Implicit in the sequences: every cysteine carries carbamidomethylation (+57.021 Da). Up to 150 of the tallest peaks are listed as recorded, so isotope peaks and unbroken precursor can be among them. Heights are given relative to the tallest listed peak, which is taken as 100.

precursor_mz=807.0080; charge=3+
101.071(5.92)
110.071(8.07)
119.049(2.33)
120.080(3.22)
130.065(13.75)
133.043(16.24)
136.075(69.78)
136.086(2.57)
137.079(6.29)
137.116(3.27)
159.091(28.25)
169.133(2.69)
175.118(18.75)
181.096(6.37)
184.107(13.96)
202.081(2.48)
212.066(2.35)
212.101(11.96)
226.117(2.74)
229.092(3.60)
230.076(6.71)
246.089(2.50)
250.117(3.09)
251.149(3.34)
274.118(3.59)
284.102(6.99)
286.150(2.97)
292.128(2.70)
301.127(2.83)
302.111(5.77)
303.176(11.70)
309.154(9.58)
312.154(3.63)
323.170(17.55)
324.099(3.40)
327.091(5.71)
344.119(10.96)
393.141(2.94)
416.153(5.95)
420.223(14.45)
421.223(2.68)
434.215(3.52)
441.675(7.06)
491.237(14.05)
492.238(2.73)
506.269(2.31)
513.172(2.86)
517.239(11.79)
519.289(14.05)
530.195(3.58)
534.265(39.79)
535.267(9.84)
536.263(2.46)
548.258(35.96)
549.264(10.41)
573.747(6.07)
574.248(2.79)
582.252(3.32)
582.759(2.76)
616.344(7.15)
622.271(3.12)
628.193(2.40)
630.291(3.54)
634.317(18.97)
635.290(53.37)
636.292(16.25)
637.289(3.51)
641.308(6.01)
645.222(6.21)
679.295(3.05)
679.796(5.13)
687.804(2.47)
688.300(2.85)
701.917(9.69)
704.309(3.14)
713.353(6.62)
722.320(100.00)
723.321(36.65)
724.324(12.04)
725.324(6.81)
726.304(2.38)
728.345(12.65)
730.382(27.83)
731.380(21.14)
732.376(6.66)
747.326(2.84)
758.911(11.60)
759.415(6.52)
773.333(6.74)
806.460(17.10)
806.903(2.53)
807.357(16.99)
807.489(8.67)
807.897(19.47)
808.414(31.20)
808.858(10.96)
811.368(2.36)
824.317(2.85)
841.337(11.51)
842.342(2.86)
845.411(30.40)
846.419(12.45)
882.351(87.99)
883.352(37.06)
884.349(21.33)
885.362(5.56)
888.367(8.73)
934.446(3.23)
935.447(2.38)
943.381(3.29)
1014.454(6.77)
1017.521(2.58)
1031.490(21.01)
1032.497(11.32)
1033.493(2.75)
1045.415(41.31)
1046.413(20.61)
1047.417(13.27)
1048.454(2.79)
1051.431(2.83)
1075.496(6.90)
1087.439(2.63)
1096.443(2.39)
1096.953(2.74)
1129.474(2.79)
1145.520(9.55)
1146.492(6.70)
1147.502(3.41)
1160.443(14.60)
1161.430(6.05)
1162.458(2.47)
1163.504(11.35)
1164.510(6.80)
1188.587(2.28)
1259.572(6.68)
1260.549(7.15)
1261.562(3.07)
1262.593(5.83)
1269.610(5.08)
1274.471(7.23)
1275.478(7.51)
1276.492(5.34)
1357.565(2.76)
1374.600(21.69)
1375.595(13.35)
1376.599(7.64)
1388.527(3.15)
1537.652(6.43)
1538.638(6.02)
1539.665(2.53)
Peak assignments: 101.07 imm. Q; 133.04 imm. C(cam); 136.08 imm. Y; 137.08 imm. Y isotope; 159.09 imm. W; 175.12 y1; 184.11 a2; 202.08 internal-SGG; 212.10 b2; 226.12 internal-PQ; 229.09 internal-NN; 230.08 internal-ND; 246.09 internal-GGM; 274.12 internal-DW-CO; 286.15 y2-NH3; 292.13 b3-NH3; 301.13 internal-WN; 302.11 internal-DW; 303.18 y2; 309.15 b3; 312.15 internal-PVD; 323.17 internal-PPQ; 324.10 internal-YC; 344.12 internal-NND; 393.14 internal-NDY; 416.15 internal-DWN; 420.22 internal-PPPQ; 421.22 internal-PPPQ isotope; 434.22 y3; 441.68 y8++; 491.24 y4; 492.24 y4 isotope; 506.27 a5; 517.24 b5-NH3; 519.29 internal-PPQPV; 530.20 internal-DWNN; 534.27 b5; 535.27 b5 isotope; 548.26 y5; 549.26 y5 isotope; 616.34 internal-PPPQPV; 634.32 internal-PPQPVD; 635.29 y6; 636.29 y6 isotope; 704.31 y7-H2O; 713.35 b7-NH3; 722.32 y7; 723.32 y7 isotope; 724.32 y7 2nd isotope; 725.32 y7 3rd isotope; 730.38 b7; 731.38 b7 isotope; 845.41 b8; 846.42 b8 isotope; 882.35 y8; 883.35 y8 isotope; 884.35 y8 2nd isotope; 943.38 y16++; 1014.45 b9-NH3; 1031.49 b9; 1032.50 b9 isotope; 1033.49 b9 2nd isotope; 1045.42 y9; 1046.41 y9 isotope; 1047.42 y9 2nd isotope; 1160.44 y10; 1259.57 b11; 1274.47 y11; 1275.48 y11 isotope; 1276.49 y11 2nd isotope; 1357.57 b12-NH3; 1374.60 b12; 1375.60 b12 isotope; 1376.60 b12 2nd isotope; 1388.53 y12; 1537.65 b13
Sequence: NPPPQPVDWNNDYCSSGGMQR, very strong, 99%
Modifications: only the fixed ones | Molecular formula: C101H147N31O35S2 | Calculated mass: 2418.0117 Da | Precursor mass error: -3.9 ppm | Explained intensity: 73% | From protein: Thymocyte selection-associated high mobility group box protein TOX (TOX, O94900) | Neutral mass: 2418.002 Da

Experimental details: Derived from Homo sapiens. Conditions of this sample: extract: whole proteome; method: triplex SILAC (light/medium/heavy), basic reversed-phase fractionation, Q Exactive; silac mix: light lenalidomide 1 uM, medium lenalidomide 10 uM, heavy DMSO; fraction: 21. Cleaved with trypsin. The fragments were produced by HCD.